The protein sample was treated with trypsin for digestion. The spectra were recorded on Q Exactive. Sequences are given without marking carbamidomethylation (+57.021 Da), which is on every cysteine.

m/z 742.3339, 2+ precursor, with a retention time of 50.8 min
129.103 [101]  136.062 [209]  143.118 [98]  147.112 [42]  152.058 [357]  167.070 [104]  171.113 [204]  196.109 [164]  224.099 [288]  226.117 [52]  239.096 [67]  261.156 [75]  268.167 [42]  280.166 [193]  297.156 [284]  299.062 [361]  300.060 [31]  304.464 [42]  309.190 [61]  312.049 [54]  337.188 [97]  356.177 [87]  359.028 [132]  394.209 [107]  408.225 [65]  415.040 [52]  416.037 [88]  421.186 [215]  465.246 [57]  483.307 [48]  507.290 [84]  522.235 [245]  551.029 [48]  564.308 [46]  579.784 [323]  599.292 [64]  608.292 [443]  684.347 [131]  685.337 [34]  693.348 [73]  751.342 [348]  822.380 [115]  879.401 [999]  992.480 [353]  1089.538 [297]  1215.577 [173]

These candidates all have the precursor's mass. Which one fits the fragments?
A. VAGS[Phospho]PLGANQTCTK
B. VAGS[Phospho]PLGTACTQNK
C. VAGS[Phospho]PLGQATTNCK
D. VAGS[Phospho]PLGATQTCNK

D = VAGS[Phospho]PLGATQTCNK. How many b and y ions does each candidate match? 7 for A, 7 for B, 8 for C and 10 for D.

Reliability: secure, 99%
Annotation: 129.103 [y1-H2O], 143.118 [a2], 147.112 [y1], 171.113 [b2], 261.156 [y2], 268.167 [PLG internal], 297.156 [b4-H3PO4], 394.209 [b5-H3PO4], 421.186 [y3], 507.290 [b6-H3PO4], 522.235 [y4], 579.784 [y11-H3PO4^2+], 608.292 [y12-H3PO4^2+], 693.348 [parent-H3PO4^2+], 751.342 [y6], 822.380 [y7], 879.401 [y8], 992.480 [y9], 1089.538 [y10], 1215.577 [y12-H3PO4]